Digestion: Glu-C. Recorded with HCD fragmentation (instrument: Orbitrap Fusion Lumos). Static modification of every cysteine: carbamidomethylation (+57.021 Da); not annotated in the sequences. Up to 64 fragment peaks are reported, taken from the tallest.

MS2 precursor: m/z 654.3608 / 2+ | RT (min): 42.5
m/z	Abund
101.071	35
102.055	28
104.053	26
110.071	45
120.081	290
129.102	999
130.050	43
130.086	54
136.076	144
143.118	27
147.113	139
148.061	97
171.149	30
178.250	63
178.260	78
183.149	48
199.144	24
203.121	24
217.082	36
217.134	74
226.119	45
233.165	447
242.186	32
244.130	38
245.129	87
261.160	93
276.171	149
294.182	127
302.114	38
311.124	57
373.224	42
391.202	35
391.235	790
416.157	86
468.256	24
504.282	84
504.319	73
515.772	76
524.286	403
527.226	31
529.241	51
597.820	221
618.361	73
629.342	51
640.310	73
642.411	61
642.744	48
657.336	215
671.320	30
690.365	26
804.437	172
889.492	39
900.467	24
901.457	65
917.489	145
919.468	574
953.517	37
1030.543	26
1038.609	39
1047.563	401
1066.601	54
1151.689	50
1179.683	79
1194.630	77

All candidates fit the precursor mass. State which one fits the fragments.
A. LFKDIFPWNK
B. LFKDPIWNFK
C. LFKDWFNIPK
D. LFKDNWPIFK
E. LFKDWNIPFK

The answer is E.

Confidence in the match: 0.99
Annotation: 147.11 is y1, 294.18 is y2, 391.24 is y3, 504.32 is y4, 618.36 is y5, 804.44 is y6, 919.47 is y7, 1047.56 is y8, 524.29 is y8++, 1194.63 is y9, 597.82 is y9++, 261.16 is b2, 504.28 is b4, 690.37 is b5, 917.49 is b7, 129.10 is y1-H2O, 130.09 is y1-NH3, 276.17 is y2-H2O, 373.22 is y3-H2O, 901.46 is y7-H2O, 1030.54 is y8-NH3, 515.77 is y8-NH3++, 900.47 is b7-NH3, 233.17 is a2, 889.49 is a7, 217.13 is int(PF-CO), 244.13 is int(KD), 245.13 is int(PF), 302.11 is int(DW), 416.16 is int(DWN), 529.24 is int(DWNI), 120.08 is Imm-F